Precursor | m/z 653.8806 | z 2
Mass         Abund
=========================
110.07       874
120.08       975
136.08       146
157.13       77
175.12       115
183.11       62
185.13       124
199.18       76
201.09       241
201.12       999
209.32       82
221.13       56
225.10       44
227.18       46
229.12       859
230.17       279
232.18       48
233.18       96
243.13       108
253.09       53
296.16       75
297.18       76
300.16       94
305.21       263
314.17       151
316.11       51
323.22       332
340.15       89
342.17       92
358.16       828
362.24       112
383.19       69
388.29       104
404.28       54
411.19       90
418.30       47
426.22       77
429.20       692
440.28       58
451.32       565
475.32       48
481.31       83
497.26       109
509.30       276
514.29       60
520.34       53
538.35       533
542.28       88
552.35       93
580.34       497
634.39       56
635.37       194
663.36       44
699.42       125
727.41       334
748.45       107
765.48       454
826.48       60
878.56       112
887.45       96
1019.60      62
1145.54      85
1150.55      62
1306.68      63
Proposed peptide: DLEALLNSK[+304.2071] (prob. 99%)
Modified residues: a TMTpro tag on K9; Formula: C51[13C]7H100N12[15N]2O19; Error: +0.1 ppm; Protein's organism: Homo sapiens; Observed mass: 1305.747 Da
Peak labels: 201.12 is a2, 229.12 is b2, 358.16 is b3, 429.20 is b4, 451.32 is y1, 538.35 is y2, 765.48 is y4, 305.21 is whole tag, 201.09 is internal-EA, 635.37 is y3-NH3, 314.17 is internal-LEA, 185.13 is internal-AL, 878.56 is y5, 243.13 is internal-LE, 748.45 is y4-NH3, 411.19 is b4-H2O, 340.15 is b3-H2O, 542.28 is b5, 157.13 is internal-AL-CO, 199.18 is internal-LL-CO, 296.16 is internal-LEA-H2O, 514.29 is a5, 634.39 is y3-H2O, 520.34 is y2-H2O, 227.18 is internal-LL

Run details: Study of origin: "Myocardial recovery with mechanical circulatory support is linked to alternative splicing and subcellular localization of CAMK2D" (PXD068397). Taxon: Homo sapiens. Proteins were digested with trypsin. These spectra were measured on Q Exactive HF-X. Where isotope peaks gave a fragment's charge, it was converted to its singly charged m/z.